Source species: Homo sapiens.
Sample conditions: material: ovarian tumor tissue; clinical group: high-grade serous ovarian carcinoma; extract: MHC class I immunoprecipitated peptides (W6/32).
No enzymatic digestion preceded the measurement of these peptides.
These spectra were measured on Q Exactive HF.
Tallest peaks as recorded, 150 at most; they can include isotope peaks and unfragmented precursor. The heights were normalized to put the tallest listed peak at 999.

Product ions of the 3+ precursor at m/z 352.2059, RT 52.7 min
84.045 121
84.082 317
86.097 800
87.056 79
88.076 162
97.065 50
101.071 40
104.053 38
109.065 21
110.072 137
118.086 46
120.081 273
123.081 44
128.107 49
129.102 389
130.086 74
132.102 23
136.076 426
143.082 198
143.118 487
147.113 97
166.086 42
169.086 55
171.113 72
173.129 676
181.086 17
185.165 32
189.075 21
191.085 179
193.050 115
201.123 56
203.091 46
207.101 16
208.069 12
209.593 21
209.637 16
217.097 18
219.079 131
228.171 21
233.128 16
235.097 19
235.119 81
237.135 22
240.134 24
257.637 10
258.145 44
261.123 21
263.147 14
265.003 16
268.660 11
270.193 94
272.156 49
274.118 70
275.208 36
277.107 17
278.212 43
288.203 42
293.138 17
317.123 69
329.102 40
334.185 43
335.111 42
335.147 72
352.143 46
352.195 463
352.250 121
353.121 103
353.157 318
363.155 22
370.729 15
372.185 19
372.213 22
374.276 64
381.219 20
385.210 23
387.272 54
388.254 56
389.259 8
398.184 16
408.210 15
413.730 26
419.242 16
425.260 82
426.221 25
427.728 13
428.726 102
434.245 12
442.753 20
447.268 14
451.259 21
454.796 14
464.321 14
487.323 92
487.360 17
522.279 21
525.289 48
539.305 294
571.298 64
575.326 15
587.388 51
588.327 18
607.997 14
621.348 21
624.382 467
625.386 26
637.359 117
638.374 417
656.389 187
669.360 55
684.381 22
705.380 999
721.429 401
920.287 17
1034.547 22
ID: GLYPHVLQK
Probability correct: 99%
Mods: none | Formula: C50H79N13O12 | Monoisotopic mass: 1053.5971 Da | Error: -1.2 ppm | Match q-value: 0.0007 | Organism: Homo sapiens | Measured neutral mass: 1053.596 Da | Residues the ladder does not order: G1-L2, L7-Q8
Fragment matches: 147.113 -> y1; 388.254 -> y3; 487.323 -> y4; 624.382 -> y5; 721.429 -> y6; 442.753 -> y7^2; 171.113 -> b2; 334.185 -> b6^2; 129.102 -> y1-18; 130.086 -> y1-17; 258.145 -> y2-17; 143.118 -> a2; 398.184 -> int. YPH; 447.268 -> int. PHVL; 575.326 -> int. PHVLQ; 84.045 -> imm(Q-17); 84.082 -> imm(K-17); 86.097 -> imm(L/I); 101.071 -> imm(Q); 110.072 -> imm(H); 136.076 -> imm(Y); 389.259 -> y3 iso1; 625.386 -> y5 iso1